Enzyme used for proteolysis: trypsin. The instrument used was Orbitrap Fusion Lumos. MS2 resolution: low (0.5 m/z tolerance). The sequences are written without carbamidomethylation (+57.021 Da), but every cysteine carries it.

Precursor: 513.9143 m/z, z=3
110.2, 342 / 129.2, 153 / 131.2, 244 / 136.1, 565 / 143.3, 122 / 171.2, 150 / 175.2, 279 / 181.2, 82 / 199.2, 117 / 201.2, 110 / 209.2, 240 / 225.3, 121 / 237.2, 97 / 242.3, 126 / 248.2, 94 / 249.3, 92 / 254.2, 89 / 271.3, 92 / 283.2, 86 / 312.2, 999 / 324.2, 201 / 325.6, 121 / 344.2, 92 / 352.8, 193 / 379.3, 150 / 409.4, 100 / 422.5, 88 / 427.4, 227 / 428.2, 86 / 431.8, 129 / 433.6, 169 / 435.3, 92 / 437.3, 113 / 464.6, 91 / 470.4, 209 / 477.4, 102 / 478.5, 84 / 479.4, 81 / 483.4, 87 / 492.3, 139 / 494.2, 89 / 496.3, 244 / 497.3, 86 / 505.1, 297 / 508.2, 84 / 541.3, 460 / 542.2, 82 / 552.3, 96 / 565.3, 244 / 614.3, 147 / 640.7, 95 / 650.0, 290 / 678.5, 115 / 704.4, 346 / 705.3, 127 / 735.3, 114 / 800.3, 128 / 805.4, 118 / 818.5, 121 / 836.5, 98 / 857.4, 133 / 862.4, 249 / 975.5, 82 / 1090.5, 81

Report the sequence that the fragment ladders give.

The precursor at m/z 513.9143 with charge 3+ has a neutral mass of 1538.721 Da.

y series from the C-terminal end, starting value H2O + H+ (19.018):
y1 175.2: +156.2 = R
y2 312.2: +137.0 = H
y3 427.4: +115.2 = D
y4 541.3: +113.9 = N
y5 704.4: +163.1 = Y
y6 805.4: +101.0 = T
y7 862.4: +57.0 = G
y8 975.5: +113.1 = L/I
y9 1090.5: +115.0 = D
Last y ion to MH+: 449.2 = a gap that this step does not resolve

b series, N-terminal end first, starting from the mass of a proton (1.007):
b2 242.3: +241.3 = a gap that could be K/Q + L/I
b3 379.3: +137.0 = H
b 565.3: +186.0 = a gap that could be W, or A + D, or E + G, or S + V
b 678.5: +113.2 = L/I
b 735.3: +56.8 = G
b 836.5: +101.2 = T

b 379.3 plus y 1090.5 differs from the neutral mass plus two protons by 70.9 = A

From these steps alone: [241.3 Da]HADLGTYNDHR. L = Leu or Ile.

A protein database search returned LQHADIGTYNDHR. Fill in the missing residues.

- LQ: calculated 241.143, observed 241.3
Calculated mass 1538.723 Da; observed 1538.721 Da.

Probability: 0.99
Assignments: y2 = 312.2; imm. Y = 136.1; y4 = 541.3; y5 = 704.4; imm. H = 110.2; y11++ = 650.0; y1 = 175.2; y7 = 862.4; b5 = 565.3; y3 = 427.4; y5++ = 352.8; b3 = 379.3; y7++ = 431.8; y5 13C = 705.3; b2 = 242.3; b8-H2O = 818.5; y6 = 805.4; b6 = 678.5; b7 = 735.3; b8 = 836.5; y4++ = 271.3; b5++ = 283.2; y3 13C = 428.2; prec-H2O+++ = 508.2; y4 13C = 542.2; y8 = 975.5; y9 = 1090.5